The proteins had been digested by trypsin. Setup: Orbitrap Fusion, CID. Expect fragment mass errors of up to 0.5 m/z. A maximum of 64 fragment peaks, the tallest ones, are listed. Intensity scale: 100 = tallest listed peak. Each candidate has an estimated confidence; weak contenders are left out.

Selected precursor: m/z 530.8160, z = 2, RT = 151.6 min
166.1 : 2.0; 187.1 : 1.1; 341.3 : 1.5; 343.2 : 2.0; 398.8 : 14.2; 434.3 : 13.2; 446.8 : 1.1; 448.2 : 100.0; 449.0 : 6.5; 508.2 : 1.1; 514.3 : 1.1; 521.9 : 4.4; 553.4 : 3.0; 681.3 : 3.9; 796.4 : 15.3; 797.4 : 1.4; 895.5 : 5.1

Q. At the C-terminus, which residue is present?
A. Phenylalanine (F).

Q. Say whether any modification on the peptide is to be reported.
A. Yes, it has a TMT 6/10/11-plex tag on the N-terminus.

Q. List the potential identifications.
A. [TMT6plex]-LPIQDVF [99%]

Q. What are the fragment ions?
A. [(796.4, "b5+"), (895.5, "b6+"), (521.9, "prec-H2O++"), (681.3, "b4+"), (553.4, "b3+"), (343.2, "b1+"), (166.1, "y1+"), (797.4, "b5+ isotope"), (508.2, "y4+")]

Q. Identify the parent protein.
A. Elongation factor 1-alpha (PAPYR_8223, A0ABQ8UB07), residues 244 to 250; the same sequence is also encoded elsewhere (other genes: 1).

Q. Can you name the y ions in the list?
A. y1 and y4.